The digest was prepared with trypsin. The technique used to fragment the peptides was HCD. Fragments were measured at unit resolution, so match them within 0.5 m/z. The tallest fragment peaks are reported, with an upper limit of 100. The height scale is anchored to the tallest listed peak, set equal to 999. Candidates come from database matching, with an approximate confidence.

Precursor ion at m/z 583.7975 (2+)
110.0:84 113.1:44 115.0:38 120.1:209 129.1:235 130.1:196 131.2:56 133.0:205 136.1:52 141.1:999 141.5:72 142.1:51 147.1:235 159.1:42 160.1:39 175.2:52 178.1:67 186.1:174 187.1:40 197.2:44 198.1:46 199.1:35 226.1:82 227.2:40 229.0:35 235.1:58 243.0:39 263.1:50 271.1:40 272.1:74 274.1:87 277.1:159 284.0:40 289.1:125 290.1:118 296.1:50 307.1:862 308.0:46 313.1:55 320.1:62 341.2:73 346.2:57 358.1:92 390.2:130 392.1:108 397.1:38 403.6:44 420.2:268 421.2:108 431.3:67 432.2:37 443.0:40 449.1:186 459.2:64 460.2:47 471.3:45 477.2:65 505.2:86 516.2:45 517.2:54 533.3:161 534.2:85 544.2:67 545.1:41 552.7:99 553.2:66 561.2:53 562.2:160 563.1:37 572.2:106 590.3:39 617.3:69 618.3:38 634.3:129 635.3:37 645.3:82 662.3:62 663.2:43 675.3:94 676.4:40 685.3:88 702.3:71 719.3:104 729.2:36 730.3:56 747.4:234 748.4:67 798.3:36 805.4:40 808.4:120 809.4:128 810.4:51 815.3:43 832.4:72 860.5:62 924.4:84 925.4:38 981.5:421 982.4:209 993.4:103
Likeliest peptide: (cam)-KGDFELLC(cam)K
Est. probability: 70%
Competing matches: K(cam)GDFELLC(cam)K - 20%
The site of the modification is ambiguous.
Assigned peaks (best match): 120.1 Imm-F, 129.1 y1-H2O, 147.1 y1, 186.1 b1, 226.1 b2-NH3, 243.0 b2, 289.1 y2-H2O, 307.1 y2, 341.2 b3-NH3, 358.1 b3, 420.2 y3, 505.2 b4, 533.3 y4, 617.3 b5-NH3, 634.3 b5, 635.3 b5+i, 645.3 y5-NH3, 662.3 y5, 719.3 a6, 730.3 b6-NH3, 747.4 b6, 748.4 b6+i, 809.4 y6, 810.4 y6+i, 832.4 a7, 860.5 b7, 924.4 y7, 925.4 y7+i, 981.5 y8, 982.4 y8+i